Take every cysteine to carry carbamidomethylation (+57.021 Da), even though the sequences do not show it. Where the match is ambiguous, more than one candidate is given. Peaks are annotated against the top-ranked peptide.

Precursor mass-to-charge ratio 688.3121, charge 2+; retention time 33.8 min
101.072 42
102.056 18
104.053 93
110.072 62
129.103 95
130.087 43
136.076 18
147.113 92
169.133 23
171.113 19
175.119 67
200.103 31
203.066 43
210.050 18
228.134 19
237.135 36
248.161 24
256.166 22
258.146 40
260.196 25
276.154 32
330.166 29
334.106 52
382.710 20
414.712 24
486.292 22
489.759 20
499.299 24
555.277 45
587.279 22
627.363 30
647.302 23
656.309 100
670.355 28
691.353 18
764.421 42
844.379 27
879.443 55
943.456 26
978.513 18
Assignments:
y1 175.119
y5 691.353
y6^2 414.712
y9^2 587.279
b2 203.066
b3 334.106
y4-CH4SO 499.299
y6-CH4SO 764.421
y6-CH4SO^2 382.710
y7-CH4SO 879.443
y8-CH4SO 978.513
y9-CH4SO^2 555.277
precursor-CH4SO^2 656.309
Q immonium 101.072
M immonium 104.053
H immonium 110.072
Possible identities:
#1 SDMVDHQQLM[Oxidation]R, confident
Modifications: oxidation on M10 | Elemental formula: C54H90N18O20S2 | Monoisotopic mass: 1374.6020 Da | Precursor error: +5.5 ppm | Backbone bonds with an ion: 5 of 10 | Measured neutral mass: 1374.610 Da

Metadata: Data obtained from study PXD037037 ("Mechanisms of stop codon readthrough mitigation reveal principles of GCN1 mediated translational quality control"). Organisms in this study: Caenorhabditis elegans and Homo sapiens. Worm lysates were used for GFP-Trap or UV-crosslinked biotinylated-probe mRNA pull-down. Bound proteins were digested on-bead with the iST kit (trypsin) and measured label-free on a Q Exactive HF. Proteins were cut into peptides with trypsin. The spectra come from Q Exactive HF, and fragmentation was by HCD.